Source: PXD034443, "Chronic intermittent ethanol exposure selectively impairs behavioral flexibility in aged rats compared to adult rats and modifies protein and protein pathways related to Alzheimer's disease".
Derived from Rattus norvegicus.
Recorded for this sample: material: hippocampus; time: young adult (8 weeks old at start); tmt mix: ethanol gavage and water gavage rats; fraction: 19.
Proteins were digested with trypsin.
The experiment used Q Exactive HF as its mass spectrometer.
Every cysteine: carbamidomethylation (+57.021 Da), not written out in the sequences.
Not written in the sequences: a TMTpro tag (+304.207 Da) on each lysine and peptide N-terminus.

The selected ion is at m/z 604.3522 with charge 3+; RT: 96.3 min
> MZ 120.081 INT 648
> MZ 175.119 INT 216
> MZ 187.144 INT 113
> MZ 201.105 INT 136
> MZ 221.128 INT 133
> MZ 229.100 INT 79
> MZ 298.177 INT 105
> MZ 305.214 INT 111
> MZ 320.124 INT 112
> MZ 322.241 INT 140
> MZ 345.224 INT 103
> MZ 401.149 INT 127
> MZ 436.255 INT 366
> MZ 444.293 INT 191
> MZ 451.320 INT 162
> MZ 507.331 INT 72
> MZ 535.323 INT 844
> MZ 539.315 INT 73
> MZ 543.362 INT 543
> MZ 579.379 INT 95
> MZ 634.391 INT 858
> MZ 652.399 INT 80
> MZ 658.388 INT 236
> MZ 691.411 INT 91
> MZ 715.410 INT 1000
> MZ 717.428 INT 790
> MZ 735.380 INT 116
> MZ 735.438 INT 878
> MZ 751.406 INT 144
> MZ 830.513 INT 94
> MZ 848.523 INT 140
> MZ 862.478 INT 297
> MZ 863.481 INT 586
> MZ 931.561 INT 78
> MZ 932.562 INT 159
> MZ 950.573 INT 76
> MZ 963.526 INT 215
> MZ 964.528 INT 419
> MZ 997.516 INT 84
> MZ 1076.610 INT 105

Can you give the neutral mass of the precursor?
By the relation M = (m/z − 1.00728) × 3, M is 1810.035 Da.

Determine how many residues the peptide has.
It has 14 residues.

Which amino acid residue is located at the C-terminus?
That is arginine (R).

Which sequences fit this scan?
MVVTLTFGDVVAVR
Probability: 0.99

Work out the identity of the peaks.
- 120.081: imm F
- 175.119: y_1
- 305.214: tag ion
- 320.124: internal-FGD
- 345.224: y_3
- 436.255: b_1
- 444.293: y_4
- 507.331: a_2
- 535.323: b_2
- 543.362: y_5
- 634.391: b_3
- 658.388: y_6
- 715.410: y_7
- 717.428: b_4-H2O
- 735.438: b_4
- 830.513: b_5-H2O
- 848.523: b_5
- 862.478: y_8
- 931.561: b_6-H2O
- 963.526: y_9
- 1076.610: y_10

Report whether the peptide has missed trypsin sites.
Missed cleavages: none.